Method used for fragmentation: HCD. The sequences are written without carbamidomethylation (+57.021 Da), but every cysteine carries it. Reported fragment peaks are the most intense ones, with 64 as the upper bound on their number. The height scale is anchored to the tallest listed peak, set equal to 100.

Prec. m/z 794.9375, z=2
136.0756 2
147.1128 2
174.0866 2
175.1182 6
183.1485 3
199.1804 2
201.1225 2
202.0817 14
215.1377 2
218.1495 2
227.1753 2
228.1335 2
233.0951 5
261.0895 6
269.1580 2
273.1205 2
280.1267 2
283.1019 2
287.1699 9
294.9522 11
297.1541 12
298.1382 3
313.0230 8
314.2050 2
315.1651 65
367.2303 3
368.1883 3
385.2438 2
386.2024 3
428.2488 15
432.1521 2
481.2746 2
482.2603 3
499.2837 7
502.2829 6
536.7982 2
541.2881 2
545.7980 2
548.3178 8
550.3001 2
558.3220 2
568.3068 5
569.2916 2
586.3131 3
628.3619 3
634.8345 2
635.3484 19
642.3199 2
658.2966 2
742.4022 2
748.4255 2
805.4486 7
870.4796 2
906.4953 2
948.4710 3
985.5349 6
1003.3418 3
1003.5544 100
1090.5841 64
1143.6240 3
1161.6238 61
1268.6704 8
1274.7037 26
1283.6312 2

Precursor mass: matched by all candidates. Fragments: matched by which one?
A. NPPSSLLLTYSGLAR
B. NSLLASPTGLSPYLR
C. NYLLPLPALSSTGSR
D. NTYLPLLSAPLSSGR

B, NSLLASPTGLSPYLR. Ion types: b and y; matched: 1 for A, 17 for B, 1 for C and 1 for D.

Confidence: 0.99
What each peak is:
y1: 175.1182
y4: 548.3178
y5: 635.3484
y6: 748.4255
y7: 805.4486
y8: 906.4953
y9: 1003.5544
y9++: 502.2829
y10: 1090.5841
y10++: 545.7980
y11: 1161.6238
y12: 1274.7037
b2: 202.0817
b3: 315.1651
b4: 428.2488
b5: 499.2837
b6: 586.3131
y9-H2O: 985.5349
y11-H2O: 1143.6240
b3-H2O: 297.1541
b3-NH3: 298.1382
b5-H2O: 481.2746
b5-NH3: 482.2603
b6-H2O: 568.3068
b6-NH3: 569.2916
a2: 174.0866
a3: 287.1699
a6: 558.3220
internal LL-CO: 199.1804
internal SL: 201.1225
internal LL: 227.1753
internal SLL: 314.2050
internal SLLA: 385.2438
imm(Y): 136.0756